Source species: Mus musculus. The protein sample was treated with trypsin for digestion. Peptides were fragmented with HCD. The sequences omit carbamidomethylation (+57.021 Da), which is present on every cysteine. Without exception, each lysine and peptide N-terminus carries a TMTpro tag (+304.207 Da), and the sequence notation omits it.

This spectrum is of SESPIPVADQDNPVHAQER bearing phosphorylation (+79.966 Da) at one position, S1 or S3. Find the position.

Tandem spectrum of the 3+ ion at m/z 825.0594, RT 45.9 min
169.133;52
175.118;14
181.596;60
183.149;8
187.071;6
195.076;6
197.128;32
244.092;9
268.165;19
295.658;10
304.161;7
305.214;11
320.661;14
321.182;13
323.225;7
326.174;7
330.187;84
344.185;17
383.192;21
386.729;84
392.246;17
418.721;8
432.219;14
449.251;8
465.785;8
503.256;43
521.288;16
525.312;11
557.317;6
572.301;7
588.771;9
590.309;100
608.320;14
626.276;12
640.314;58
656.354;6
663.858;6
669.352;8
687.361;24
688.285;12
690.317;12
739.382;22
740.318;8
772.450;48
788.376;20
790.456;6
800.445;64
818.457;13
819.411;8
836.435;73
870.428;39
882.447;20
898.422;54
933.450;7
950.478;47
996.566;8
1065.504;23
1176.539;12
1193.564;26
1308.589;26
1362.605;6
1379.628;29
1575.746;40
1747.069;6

Judged by b1 at 392.246 and b2 at 521.288, the fit is to S3 and not to S1. The site is S3, that is, SES(ph)PIPVADQDNPVHAQER.

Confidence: 0.99
Peak annotations:
  169.133 int(PV-CO)
  175.118 y1
  187.071 int(AD)
  197.128 int(PV)
  244.092 int(DQ)
  268.165 int(PVA)
  304.161 y2
  305.214 tag ion
  320.661 y5++
  383.192 int(PVAD)
  392.246 b1
  418.721 y7++
  432.219 y3
  503.256 y4
  521.288 b2
  588.771 y10-NH3++
  590.309 b3-H3PO4
  626.276 int(PVADQD)
  640.314 y5
  687.361 b4-H3PO4
  688.285 b3
  690.317 y12++
  739.382 y6
  788.376 y14++
  800.445 b5-H3PO4
  819.411 y7-NH3
  836.435 y7
  870.428 a5
  898.422 b5
  933.450 y8-NH3
  950.478 y8
  996.566 b7-H3PO4
  1065.504 y9
  1176.539 y10-NH3
  1193.564 y10
  1308.589 y11
  1362.605 y12-NH3
  1379.628 y12
  1575.746 y14